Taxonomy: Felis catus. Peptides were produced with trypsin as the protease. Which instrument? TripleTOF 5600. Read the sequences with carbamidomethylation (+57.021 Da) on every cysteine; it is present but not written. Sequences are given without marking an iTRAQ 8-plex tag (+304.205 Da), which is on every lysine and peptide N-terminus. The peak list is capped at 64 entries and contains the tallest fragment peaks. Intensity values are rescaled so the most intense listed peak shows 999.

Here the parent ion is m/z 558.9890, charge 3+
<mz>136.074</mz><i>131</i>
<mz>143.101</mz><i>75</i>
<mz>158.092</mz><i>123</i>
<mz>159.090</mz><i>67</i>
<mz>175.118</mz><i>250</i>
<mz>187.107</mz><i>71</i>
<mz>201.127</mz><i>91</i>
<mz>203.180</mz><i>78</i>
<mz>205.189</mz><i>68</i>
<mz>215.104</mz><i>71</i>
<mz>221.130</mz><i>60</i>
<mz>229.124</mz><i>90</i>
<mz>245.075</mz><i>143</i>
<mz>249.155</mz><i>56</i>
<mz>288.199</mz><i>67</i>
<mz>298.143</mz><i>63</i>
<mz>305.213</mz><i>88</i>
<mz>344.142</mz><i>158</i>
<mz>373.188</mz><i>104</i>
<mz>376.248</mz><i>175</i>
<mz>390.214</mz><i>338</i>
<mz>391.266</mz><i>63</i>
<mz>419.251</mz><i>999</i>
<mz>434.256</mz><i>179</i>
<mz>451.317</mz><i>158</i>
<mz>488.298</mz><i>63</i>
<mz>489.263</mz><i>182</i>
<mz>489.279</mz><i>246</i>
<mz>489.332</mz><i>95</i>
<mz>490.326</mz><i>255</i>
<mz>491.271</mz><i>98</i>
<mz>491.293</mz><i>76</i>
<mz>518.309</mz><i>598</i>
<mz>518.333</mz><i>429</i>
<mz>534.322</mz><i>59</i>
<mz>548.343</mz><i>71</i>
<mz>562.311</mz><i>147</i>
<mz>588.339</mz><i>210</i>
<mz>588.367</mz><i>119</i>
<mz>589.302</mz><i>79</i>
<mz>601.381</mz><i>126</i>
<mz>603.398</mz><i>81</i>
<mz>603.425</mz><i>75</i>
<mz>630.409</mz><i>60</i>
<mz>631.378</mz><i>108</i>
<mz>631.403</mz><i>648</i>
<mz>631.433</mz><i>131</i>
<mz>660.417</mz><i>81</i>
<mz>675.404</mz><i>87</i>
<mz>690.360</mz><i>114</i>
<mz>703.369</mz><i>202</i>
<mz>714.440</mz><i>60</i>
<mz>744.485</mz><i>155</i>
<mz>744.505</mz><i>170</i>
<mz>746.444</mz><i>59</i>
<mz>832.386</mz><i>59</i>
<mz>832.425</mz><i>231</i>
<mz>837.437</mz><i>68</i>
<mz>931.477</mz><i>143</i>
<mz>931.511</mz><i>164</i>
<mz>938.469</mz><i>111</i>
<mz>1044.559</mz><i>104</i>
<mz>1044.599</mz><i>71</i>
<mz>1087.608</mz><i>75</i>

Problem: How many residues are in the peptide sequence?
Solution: Peptide length = 13 residues.

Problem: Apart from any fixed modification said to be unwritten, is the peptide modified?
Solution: No modification to report.

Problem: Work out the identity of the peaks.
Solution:
ion	m/z
b1	419.25
b3	631.40
a2	490.33
y1	175.12
y5	489.28
y6	588.34
y7	703.37
int VED	344.14
b4	744.49
int ED	245.08
y9	931.48
y1-NH3	158.09
y10	1044.56
intact tag	305.21
b7	1087.61

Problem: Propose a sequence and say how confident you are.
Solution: NVLIVEDVVGTGR (0.99)

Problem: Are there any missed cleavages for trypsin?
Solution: It has none.

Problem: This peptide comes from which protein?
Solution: Hypoxanthine phosphoribosyltransferase (PRTFDC1, A0ABI7XGH4), residues 136 to 148.

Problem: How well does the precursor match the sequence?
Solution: The calculated m/z is 558.9946, so the error is -10.0 ppm.

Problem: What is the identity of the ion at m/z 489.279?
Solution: Ion: y5. m/z: 489.279. Corresponds to the last 5 residues (VGTGR), charge 1+.